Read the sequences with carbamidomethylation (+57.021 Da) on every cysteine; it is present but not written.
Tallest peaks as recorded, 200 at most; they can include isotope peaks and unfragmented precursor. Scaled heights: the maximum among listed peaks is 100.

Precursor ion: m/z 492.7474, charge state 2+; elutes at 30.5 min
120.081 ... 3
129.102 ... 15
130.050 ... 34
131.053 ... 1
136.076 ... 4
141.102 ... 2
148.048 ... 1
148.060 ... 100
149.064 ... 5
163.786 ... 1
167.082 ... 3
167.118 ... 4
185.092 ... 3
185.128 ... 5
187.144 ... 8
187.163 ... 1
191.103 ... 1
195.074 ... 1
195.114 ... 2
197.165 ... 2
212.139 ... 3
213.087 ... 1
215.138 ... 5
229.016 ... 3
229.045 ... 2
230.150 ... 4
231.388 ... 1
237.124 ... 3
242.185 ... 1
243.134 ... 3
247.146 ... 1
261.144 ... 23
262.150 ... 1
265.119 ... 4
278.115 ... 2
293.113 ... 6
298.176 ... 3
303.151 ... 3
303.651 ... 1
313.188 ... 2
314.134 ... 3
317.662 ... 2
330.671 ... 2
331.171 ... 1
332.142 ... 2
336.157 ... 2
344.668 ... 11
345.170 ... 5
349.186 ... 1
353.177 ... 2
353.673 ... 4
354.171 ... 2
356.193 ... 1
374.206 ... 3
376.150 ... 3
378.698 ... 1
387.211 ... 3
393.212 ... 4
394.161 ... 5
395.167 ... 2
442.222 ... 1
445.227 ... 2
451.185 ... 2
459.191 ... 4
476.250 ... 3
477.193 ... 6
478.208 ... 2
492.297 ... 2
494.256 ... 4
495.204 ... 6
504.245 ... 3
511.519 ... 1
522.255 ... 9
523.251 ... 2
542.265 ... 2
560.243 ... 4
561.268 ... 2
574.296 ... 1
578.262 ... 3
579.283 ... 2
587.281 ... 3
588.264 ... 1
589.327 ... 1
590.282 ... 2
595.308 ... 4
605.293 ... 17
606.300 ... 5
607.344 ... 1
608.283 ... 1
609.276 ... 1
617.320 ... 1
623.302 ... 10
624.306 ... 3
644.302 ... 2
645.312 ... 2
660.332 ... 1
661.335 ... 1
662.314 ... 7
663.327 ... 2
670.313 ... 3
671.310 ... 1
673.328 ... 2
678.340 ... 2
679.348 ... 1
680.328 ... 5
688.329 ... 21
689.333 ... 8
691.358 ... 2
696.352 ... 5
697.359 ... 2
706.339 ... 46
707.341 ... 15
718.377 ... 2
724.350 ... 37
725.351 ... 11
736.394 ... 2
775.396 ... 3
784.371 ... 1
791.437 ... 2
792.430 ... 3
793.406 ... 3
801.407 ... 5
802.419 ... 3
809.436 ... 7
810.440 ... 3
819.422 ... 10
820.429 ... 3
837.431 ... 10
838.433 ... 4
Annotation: y_1 (148.060) | y_2 (261.144) | b_2 (230.150) | b_3 (393.212) | b_4 (522.255) | b_5 (623.302) | b_6 (724.350) | b_7 (837.431) | y_1-H2O (130.050) | y_2-H2O (243.134) | y_4-H2O (445.227) | b_2-H2O (212.139) | b_4-H2O (504.245) | b_5-H2O (605.293) | b_5-H2O^2+ (303.151) | b_6-H2O (706.339) | b_6-H2O^2+ (353.673) | b_7-H2O (819.422) | a_4 (494.256) | a_5 (595.308) | a_6 (696.352) | a_7 (809.436) | internal TL-CO (187.144) | internal TL (215.138) | internal TY-CO (237.124) | internal TY (265.119) | internal YE (293.113) | internal ETT-H2O (314.134) | internal ETT (332.142) | internal TYE-H2O (376.150) | internal TYE (394.161) | internal TYET (495.204) | Y immonium (136.076) | y_1-H2O iso1 (131.053) | y_1 iso1 (149.064) | y_2 iso1 (262.150) | b_5-H2O^2+ iso1 (303.651) | b_6-H2O^2+ iso1 (354.171) | internal TYE iso1 (395.167) | b_5-H2O iso1 (606.300) | b_5 iso1 (624.306) | a_6 iso1 (697.359) | b_6-H2O iso1 (707.341) | b_6 iso1 (725.351) | a_7 iso1 (810.440) | b_7-H2O iso1 (820.429) | b_7 iso1 (838.433)
Interpretation: KTYETTLE
Reliability: 0.99
Could also be: none
Modified residues: none
Chemical formula: C43H69N9O17
Intensity explained: 66%
Bonds covered: 6 of 7
Protein: Albumin (ALB, P02768)
Residues: 375-382
Precursor neutral mass: 983.480 Da
Order not fixed by the main ion series: K1-T2

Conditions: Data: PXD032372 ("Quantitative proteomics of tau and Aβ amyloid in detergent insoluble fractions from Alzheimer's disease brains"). Species sampled: Homo sapiens. Protease: Lys-N. Instrument used: Orbitrap Eclipse. Fragmentation used: HCD.